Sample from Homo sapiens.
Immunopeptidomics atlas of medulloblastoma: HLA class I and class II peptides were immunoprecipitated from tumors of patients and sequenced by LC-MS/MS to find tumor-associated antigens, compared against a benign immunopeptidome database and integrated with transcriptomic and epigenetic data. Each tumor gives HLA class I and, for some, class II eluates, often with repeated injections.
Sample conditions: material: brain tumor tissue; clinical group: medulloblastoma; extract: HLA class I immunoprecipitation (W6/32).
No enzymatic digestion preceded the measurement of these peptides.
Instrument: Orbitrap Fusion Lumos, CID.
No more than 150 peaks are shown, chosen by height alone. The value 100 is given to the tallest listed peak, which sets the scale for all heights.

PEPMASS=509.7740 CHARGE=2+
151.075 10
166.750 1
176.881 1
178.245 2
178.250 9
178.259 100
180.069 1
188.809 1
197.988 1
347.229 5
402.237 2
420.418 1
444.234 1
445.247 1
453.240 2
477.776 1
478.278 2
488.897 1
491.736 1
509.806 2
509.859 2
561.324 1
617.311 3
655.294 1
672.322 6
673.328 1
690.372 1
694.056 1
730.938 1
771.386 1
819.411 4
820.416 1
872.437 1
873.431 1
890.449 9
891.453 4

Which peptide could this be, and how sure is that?
KAEEVDVTK
Confidence: confident
Also possible: n/a

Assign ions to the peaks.
347.23  y3+
561.32  y5+
655.29  b6-NH3+
672.32  b6+
673.33  b6+ isotope
690.37  y6+
771.39  b7+
819.41  y7+
820.42  y7+ isotope
872.44  b8+
890.45  y8+
891.45  y8+ isotope

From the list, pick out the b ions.
b6, b7 and b8.